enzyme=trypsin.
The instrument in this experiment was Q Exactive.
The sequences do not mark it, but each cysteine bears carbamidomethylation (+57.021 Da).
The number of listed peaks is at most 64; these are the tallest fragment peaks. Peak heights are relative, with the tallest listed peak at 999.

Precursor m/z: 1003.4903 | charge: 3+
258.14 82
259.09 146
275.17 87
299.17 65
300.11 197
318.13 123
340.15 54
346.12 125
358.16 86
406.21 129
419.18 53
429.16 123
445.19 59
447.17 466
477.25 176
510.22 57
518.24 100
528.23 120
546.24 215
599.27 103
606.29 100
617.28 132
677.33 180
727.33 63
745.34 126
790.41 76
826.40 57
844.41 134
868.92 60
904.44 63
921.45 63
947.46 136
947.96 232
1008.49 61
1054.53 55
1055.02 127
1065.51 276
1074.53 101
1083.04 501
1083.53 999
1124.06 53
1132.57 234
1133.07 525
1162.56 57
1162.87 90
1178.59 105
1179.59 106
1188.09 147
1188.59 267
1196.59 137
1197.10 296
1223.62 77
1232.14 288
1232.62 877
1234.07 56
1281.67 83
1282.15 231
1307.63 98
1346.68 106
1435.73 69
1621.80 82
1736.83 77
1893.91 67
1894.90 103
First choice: TSEEVAQVGTISANGEKEIGSMIAEAMQK
Conf.: 0.99
Modified residues: none; Monoisotopic mass: 3007.4478 Da; Error: +0.4 ppm; Cleavages seen: 20 of 28; Precursor neutral mass: 3007.449 Da; Stretches of unproven order: T1-E3, T10-I11, S12-N14, G15-E16, M27-K29
Peak identities:
258.14 82 unknown
259.09 146 unknown
275.17 87 unknown
299.17 65 internal-VAQ
300.11 197 unknown
318.13 123 b(3)
340.15 54 internal-EEV-H2O
346.12 125 internal-SEE
358.16 86 internal-EEV
406.21 129 y(3)
419.18 53 a(4)
429.16 123 b(4)-H2O
445.19 59 internal-SEEV
447.17 466 b(4)
477.25 176 y(4)
510.22 57 unknown
518.24 100 unknown
528.23 120 b(5)-H2O
546.24 215 b(5)
599.27 103 b(6)-H2O
606.29 100 y(5)
617.28 132 b(6)
677.33 180 y(6)
727.33 63 b(7)-H2O
745.34 126 b(7)
790.41 76 y(7)
826.40 57 b(8)-H2O
844.41 134 b(8)
868.92 60 unknown
904.44 63 unknown
921.45 63 y(8)
947.46 136 y(18)(2+)
947.96 232 y(18)(2+) 13C
1008.49 61 y(9)
1054.53 55 y(20)(2+)
1055.02 127 y(20)(2+) 13C
1065.51 276 y(10)
1074.53 101 y(21)-NH3(2+)
1083.04 501 y(21)(2+)
1083.53 999 y(21)(2+) 13C
1124.06 53 y(22)-NH3(2+)
1132.57 234 y(22)(2+)
1133.07 525 y(22)(2+) 13C
1162.56 57 unknown
1162.87 90 unknown
1178.59 105 y(11)
1179.59 106 y(11) 13C
1188.09 147 y(23)-NH3(2+)
1188.59 267 y(23)-NH3(2+) 13C
1196.59 137 y(23)(2+)
1197.10 296 y(23)(2+) 13C
1223.62 77 unknown
1232.14 288 unknown
1232.62 877 unknown
1234.07 56 unknown
1281.67 83 unknown
1282.15 231 unknown
1307.63 98 y(12)
1346.68 106 unknown
1435.73 69 y(13)
1621.80 82 y(15)
1736.83 77 unknown
1893.91 67 y(18)
1894.90 103 y(18) 13C